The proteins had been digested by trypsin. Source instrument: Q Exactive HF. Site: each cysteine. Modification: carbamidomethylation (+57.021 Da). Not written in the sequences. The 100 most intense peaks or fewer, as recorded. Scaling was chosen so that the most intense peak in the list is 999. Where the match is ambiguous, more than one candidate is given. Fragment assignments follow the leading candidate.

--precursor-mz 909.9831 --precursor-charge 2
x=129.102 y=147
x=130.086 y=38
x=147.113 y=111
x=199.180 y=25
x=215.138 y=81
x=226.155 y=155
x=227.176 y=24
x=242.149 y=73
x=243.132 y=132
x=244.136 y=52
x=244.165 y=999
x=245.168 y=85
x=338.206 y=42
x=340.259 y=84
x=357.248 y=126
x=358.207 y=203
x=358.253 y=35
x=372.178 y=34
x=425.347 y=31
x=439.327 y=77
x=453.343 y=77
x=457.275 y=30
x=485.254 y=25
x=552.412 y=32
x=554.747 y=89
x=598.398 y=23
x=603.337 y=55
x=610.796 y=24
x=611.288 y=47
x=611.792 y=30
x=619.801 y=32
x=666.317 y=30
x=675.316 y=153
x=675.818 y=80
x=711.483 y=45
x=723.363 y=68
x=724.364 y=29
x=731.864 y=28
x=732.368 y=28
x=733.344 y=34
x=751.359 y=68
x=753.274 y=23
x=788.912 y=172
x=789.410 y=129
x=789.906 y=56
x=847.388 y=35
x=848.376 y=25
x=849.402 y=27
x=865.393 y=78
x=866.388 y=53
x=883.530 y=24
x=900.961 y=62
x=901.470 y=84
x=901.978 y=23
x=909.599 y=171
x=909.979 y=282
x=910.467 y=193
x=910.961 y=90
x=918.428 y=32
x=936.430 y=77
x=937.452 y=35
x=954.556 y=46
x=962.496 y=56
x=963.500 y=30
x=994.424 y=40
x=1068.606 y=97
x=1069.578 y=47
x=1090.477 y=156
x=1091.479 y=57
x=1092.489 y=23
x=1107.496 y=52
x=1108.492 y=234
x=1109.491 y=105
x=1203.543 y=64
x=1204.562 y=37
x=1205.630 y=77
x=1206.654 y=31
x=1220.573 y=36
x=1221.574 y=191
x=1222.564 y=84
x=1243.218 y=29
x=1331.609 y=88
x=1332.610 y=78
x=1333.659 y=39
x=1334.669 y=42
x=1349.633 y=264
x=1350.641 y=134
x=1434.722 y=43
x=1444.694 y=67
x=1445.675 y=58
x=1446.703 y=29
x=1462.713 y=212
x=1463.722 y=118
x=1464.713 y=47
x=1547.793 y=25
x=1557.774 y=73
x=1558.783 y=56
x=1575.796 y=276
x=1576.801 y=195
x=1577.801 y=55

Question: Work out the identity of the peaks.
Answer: y1-H2O (129.102) | y1-NH3 (130.086) | y1 (147.113) | LL-CO internal (199.180) | a2 (215.138) | y2-H2O (226.155) | LL internal (227.176) | IQ internal (242.149) | b2 (243.132) | b2 M+1 (244.136) | y2 (244.165) | y2 M+1 (245.168) | b3-H2O (338.206) | y3 (357.248) | y3 M+1 (358.253) | LEE internal (372.178) | b4 (485.254) | b10 2+ (554.747) | y5 (598.398) | y11 2+ (603.337) | b11 2+ (611.288) | b11 2+ M+1 (611.792) | b12-H2O 2+ (666.317) | b12 2+ (675.316) | b12 2+ M+1 (675.818) | y6 (711.483) | y13-H2O 2+ (723.363) | b13 2+ (731.864) | y13 2+ (732.368) | b6-H2O (733.344) | b6 (751.359) | y14 2+ (788.912) | y14 2+ M+1 (789.410) | y14 2+ M+2 (789.906) | b7-H2O (847.388) | b7-NH3 (848.376) | b7 (865.393) | y8 (883.530) | parent-H2O 2+ (900.961) | parent-NH3 2+ (901.470) | parent-NH3 2+ M+1 (901.978) | parent 2+ (909.979) | b8-H2O (918.428) | b8 (936.430) | y9 (954.556) | y10 (1068.606) | b10-H2O (1090.477) | b10-H2O M+1 (1091.479) | b10-H2O M+2 (1092.489) | b10 (1108.492) | b10 M+1 (1109.491) | b11-H2O (1203.543) | b11-NH3 (1204.562) | b11 (1221.574) | b12-H2O (1331.609) | b12-H2O M+1 (1332.610) | b12 (1349.633) | b12 M+1 (1350.641) | a13 (1434.722) | b13-H2O (1444.694) | b13-NH3 (1445.675) | y13-NH3 (1446.703) | b13 (1462.713) | b13 M+1 (1463.722) | b13 M+2 (1464.713) | a14 (1547.793) | b14-H2O (1557.774) | b14-H2O M+1 (1558.783) | b14 (1575.796) | b14 M+1 (1576.801) | b14 M+2 (1577.801)

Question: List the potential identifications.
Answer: {"ELLEEHNAGDIQIIPK": 0.99}

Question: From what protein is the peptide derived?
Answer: Pyruvate kinase (BATR1942_12375, A0ABM5M011), residues 205 to 220.

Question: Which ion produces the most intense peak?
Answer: It is y2 at m/z 244.165: the last 2 residues (PK), charge 1+.

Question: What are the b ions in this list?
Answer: b2, b4, b6, b7, b8, b10, b11, b12, b13 and b14.

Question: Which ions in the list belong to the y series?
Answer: y1, y2, y3, y5, y6, y8, y9, y10, y11, y13 and y14.